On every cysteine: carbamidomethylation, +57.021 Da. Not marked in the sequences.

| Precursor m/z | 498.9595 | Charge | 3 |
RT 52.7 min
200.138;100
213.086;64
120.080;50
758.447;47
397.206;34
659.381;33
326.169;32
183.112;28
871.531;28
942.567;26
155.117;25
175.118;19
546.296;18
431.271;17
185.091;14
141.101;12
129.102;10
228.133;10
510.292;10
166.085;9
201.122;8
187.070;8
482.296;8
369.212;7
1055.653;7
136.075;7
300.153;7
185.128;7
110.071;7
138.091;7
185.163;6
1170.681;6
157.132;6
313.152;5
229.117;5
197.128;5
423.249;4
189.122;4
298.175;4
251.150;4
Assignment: NLPDIAIVIDQKR [high]
Modified residues: none
Chemical formula: C66H115N19O20
Calculated mass: 1493.8566 Da
Matched intensity: 71%
Bonds covered: 10 of 12
Protein match: Small ribosomal subunit protein uS2c (rps2, A0T0E0)
Species: Phaeodactylum tricornutum
Measured neutral mass: 1493.857 Da
Order not shown by the fragments: N1-L2, Q11-K12
Fragment assignments: 175.118 (y1), 431.271 (y3), 546.296 (y4), 659.381 (y5), 758.447 (y6), 871.531 (y7), 942.567 (y8), 1055.653 (y9), 1170.681 (y10), 423.249 (y11+++), 228.133 (b2), 200.138 (a2), 157.132 (int. IA-CO), 185.091 (int. PD-CO), 185.128 (int. IA), 201.122 (int. DI-CO), 213.086 (int. PD), 229.117 (int. DI), 300.153 (int. DIA), 326.169 (int. LPD), 397.206 (int. PDIA), 510.292 (int. PDIAI)

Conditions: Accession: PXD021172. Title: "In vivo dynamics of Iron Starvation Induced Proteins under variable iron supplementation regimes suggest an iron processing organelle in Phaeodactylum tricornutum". The sample was taken from Phaeodactylum tricornutum. The sample: material: cells. Proteins were subjected to digestion with trypsin. Instrument of acquisition: Q Exactive Plus.